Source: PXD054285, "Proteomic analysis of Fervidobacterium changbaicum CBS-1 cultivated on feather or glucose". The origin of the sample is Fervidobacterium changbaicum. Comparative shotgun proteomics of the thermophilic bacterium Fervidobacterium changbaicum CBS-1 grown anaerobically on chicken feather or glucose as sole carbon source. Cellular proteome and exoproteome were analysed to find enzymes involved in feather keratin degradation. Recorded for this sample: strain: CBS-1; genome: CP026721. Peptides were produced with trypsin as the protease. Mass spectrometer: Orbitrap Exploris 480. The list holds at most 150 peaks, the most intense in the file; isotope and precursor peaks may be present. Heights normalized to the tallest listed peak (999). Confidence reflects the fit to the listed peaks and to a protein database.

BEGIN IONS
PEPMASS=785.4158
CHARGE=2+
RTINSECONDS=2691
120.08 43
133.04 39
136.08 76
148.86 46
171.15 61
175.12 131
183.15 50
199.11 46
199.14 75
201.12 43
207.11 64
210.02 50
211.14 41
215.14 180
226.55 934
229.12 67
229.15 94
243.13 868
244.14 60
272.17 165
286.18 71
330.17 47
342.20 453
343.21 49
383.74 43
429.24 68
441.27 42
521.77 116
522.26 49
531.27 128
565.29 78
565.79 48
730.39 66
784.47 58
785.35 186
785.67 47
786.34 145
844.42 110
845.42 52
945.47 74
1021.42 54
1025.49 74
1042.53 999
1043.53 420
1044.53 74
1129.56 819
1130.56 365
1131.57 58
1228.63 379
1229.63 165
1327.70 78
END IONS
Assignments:
ion	m/z
y1 +R	175.12
y2 +P	272.17
y7	730.39
y8 +N	844.42
y9 +T	945.47
y10 +P	1042.53
y10++	521.77
y11 +S	1129.56
y11++	565.29
y12 +V	1228.63
y13 +V	1327.70
b2 +IE	243.13
b3 +V	342.20
b4 +V	441.27
y10-NH3	1025.49
a2	215.14
int VV-CO	171.15
int PT	199.11
int VV	199.14
int EV-CO	201.12
int EV	229.12
int VVS	286.18
b2 isotope	244.14
b3 isotope	343.21
y11++ isotope	565.79
y8 isotope	845.42
y10 isotope	1043.53
y11 isotope	1130.56
y11 2nd isotope	1131.57
y12 isotope	1229.63
Possible sequences:
* IEVVSPTNGSTNVPR: almost certain
Calculated mass: 1568.8158 Da
Matched intensity: 73%
Bond coverage: 9 of 14
Protein match: Ig-like domain (Group 3) (CBS1_04245, A0ABX5QRR5)
Location: 479-493
Species: Fervidobacterium changbaicum
Observed mass: 1568.817 Da
Termini: one end was not made by the enzyme
Stretches of unproven order: I1-E2, G9-V13